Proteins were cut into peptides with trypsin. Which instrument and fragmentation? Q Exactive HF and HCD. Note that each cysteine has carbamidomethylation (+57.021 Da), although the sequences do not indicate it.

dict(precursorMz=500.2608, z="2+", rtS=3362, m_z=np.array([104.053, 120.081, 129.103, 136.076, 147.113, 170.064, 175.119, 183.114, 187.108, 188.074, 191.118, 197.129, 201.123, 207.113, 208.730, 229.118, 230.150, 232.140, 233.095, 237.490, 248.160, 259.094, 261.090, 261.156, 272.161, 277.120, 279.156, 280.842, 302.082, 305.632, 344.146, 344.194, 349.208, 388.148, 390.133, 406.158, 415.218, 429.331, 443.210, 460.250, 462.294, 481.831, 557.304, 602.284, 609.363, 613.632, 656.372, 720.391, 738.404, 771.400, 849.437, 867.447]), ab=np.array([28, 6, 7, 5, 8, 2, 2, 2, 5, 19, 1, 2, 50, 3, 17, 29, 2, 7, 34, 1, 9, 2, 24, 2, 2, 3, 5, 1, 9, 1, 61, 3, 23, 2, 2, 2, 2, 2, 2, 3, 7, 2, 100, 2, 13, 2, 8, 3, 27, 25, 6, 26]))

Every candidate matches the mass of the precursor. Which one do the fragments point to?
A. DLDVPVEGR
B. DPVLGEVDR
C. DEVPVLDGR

The answer is A.

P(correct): 99%
Peak labels:
175.119	y1
197.129	int(VP)
201.123	a2
229.118	b2
232.140	y2
279.156	y5²⁺
344.146	b3
415.218	a4
443.210	b4
460.250	y4
557.304	y5
656.372	y6
771.400	y7
Apparently also in the isolation window: MEEFITTK (2+, m/z 499.75): y1 147.113, y2 248.160, b2 261.090, y3 349.208, b3 390.133, y4 462.294, y5 609.363, y6 738.404, y7 867.447